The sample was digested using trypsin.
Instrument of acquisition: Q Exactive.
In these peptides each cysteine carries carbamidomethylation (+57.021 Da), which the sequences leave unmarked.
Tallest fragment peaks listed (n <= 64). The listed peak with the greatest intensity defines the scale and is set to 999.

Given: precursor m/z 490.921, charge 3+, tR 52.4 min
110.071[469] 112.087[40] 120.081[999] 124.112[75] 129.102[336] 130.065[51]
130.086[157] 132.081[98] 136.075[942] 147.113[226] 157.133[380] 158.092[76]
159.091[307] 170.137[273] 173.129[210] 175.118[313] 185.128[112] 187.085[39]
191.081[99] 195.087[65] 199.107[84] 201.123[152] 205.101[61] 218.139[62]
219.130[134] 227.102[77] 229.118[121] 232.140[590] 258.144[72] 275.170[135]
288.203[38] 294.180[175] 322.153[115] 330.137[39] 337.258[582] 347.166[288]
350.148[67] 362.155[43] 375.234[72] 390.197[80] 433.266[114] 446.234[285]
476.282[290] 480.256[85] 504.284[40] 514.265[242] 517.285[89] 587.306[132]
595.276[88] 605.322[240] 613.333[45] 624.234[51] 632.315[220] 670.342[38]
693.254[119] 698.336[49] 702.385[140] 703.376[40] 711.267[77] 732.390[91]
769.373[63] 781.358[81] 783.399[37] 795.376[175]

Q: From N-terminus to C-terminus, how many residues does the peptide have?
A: Number of residues: 13.

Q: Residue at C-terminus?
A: R (arginine).

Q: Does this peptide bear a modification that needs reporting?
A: Modifications to report: none.

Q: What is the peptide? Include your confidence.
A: GWIHGFAPETSLR (confidence 99%)

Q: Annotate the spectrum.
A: {"110.071": "immonium H", "112.087": "immonium R-NH3", "120.081": "immonium F", "158.092": "y1-NH3", "159.091": "immonium W", "175.118": "y1", "288.203": "y2", "375.234": "y3", "476.282": "y4", "480.256": "y9-H2O++", "587.306": "y5-H2O", "605.322": "y5", "670.342": "a6", "698.336": "b6", "702.385": "y6", "769.373": "b7"}
Looks chimeric with: DAAHDGGSFVGYFK (3+, m/z 490.89): y1 147.113, y2 294.180, y4 514.265, y5 613.333, b7 624.234, b8 711.267